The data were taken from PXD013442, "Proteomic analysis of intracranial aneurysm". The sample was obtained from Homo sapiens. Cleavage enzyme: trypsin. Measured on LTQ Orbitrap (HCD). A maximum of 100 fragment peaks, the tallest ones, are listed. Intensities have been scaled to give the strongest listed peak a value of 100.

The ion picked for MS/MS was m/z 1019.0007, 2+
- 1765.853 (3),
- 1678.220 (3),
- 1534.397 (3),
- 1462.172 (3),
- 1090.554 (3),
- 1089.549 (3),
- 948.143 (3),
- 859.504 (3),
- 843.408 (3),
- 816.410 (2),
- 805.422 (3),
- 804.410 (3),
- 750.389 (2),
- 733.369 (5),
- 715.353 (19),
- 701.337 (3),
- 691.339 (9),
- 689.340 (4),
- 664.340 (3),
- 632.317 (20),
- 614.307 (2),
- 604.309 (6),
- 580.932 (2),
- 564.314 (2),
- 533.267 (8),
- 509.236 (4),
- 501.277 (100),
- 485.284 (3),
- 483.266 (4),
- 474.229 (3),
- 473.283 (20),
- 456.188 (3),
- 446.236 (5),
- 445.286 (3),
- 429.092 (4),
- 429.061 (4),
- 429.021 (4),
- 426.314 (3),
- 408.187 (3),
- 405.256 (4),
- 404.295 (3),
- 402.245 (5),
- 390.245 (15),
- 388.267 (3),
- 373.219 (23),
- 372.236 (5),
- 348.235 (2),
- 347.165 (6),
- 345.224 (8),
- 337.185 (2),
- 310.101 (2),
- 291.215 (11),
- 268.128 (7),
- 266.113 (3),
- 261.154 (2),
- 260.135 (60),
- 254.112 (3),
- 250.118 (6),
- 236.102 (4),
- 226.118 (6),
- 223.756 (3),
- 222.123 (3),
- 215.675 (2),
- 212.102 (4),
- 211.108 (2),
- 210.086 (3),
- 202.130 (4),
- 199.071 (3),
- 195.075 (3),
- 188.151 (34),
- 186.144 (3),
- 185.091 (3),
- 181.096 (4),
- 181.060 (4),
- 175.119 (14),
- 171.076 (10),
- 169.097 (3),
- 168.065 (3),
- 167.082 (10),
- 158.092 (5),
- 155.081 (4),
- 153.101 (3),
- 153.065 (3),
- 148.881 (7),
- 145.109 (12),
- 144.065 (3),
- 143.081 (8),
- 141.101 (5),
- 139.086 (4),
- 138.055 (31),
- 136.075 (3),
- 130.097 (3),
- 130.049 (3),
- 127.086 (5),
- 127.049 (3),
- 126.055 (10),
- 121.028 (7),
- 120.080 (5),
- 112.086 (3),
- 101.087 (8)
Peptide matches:
- [+144.1021]-DIQMTQSPSTLSASVGDR [secure]
Modified residues: an iTRAQ 4-plex tag on the N-terminus; Molecular formula: C80[13C]3H141N24[15N]O32S; Calculated monoisotopic mass: 2035.9966 Da; Precursor error: -4.8 ppm; Bond coverage: 13 of 17; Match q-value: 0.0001; Precursor neutral mass: 2035.987 Da; Order not fixed by the main ion series: Q6-S7, P8-T10, G16-D17
Peak labels: 112.086 -> R-17 immonium, 145.109 -> intact tag, 158.092 -> y1-17, 167.082 -> internal SP-18, 175.119 -> y1, 185.091 -> internal SP, 260.135 -> b1, 345.224 -> a2, 347.165 -> y3, 373.219 -> b2, 446.236 -> y4, 473.283 -> a3, 483.266 -> b3-18, 501.277 -> b3, 533.267 -> y5, 604.309 -> y6, 614.307 -> b4-18, 632.317 -> b4, 691.339 -> y7, 715.353 -> b5-18, 733.369 -> b5, 804.410 -> y8, 843.408 -> b6-18, 1089.549 -> y11, 1090.554 -> y11 13C